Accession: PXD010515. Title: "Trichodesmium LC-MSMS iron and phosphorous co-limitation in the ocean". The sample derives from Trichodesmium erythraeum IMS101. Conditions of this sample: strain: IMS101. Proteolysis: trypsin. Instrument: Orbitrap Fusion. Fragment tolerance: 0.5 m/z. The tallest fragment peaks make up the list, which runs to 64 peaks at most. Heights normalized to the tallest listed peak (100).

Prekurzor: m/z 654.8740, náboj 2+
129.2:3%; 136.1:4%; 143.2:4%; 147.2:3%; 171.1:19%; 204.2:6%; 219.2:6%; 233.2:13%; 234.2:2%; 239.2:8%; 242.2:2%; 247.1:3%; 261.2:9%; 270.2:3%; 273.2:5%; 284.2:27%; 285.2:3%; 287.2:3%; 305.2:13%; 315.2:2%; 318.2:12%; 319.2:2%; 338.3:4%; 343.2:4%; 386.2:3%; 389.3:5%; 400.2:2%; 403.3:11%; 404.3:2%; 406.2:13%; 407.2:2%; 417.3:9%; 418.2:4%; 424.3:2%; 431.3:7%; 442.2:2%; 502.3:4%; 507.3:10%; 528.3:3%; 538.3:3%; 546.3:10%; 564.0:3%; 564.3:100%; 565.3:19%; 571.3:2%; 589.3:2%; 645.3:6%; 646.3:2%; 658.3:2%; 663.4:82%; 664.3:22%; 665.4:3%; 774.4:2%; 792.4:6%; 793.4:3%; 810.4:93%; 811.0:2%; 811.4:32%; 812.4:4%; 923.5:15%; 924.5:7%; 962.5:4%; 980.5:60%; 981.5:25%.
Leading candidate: SKIGLFVGTTTGK
Assignment confidence: 90%
Molecular formula: C59H101N15O18
Calculated mass: 1307.7449 Da
Precursor mass error: -8.7 ppm
Explained intensity: 67%
Cleavages seen: 10 of 12
Source protein: Flavodoxin (fld, O52659)
Interpreted peaks:
147.2: y1
204.2: y2
287.2: y3-H2O
305.2: y3
386.2: b4
389.3: y4-NH3
406.2: y4
407.2: y4 isotope
507.3: y5
546.3: y6-H2O
564.3: y6
565.3: y6 isotope
645.3: y7-H2O
663.4: y7
664.3: y7 isotope
792.4: y8-H2O
810.4: y8
923.5: y9
924.5: y9 isotope
962.5: y10-H2O
980.5: y10
981.5: y10 isotope